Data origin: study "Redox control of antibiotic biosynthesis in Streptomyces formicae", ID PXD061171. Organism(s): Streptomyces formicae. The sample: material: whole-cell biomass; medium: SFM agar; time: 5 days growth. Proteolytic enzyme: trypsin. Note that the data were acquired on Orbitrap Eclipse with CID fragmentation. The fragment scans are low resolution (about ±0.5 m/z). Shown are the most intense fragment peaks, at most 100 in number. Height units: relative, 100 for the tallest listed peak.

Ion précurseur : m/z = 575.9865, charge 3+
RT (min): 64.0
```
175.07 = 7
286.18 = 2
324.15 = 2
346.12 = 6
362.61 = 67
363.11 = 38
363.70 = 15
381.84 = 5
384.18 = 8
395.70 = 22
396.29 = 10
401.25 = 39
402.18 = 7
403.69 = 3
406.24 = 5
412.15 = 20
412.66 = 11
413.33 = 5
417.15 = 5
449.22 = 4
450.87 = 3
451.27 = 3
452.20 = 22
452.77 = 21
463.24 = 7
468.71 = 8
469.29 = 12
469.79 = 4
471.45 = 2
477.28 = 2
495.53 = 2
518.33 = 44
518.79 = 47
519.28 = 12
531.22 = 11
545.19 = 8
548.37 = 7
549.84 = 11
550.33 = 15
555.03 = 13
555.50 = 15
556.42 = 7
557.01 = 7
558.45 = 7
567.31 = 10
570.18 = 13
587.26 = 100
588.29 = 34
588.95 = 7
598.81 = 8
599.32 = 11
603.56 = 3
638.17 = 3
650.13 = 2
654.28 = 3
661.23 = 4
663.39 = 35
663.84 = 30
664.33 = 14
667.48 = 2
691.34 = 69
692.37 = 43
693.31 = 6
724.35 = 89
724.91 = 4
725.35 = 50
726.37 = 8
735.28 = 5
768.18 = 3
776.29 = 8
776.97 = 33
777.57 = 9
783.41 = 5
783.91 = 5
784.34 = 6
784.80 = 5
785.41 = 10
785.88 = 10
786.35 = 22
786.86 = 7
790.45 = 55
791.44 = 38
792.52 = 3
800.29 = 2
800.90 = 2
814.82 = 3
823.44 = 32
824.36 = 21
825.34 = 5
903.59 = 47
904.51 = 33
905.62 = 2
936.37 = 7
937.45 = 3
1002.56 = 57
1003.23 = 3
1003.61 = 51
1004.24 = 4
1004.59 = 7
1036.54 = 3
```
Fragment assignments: 175.07 is y1 | 401.25 is y3 | 587.26 is y5 | 724.35 is y6 | 362.61 is y6++ | 823.44 is y7 | 412.15 is y7++ | 468.71 is y8++ | 518.33 is y9++ | 406.24 is b1 | 463.24 is b2 | 691.34 is b4 | 790.45 is b5 | 395.70 is b5++ | 903.59 is b6 | 452.20 is b6++ | 1002.56 is b7 | 599.32 is b9++ | 663.39 is b10++ | 776.29 is b12++ | 286.18 is y2-H2O | 548.37 is a3 | 402.18 is y3 isotope | 588.29 is y5 isotope | 824.36 is y7 isotope | 904.51 is b6 isotope
Shortlist:
* [+304.2071]-TGIDVLVHGEPER | near certain
Mods: a TMTpro tag on the N-terminus; Chemical formula: C69[13C]7H125N19[15N]2O24; Source protein: 5-methyltetrahydropteroyltriglutamate--homocysteine methyltransferase (metE, A0A291QLD3); Residues: 490-502; Taxon: Streptomyces formicae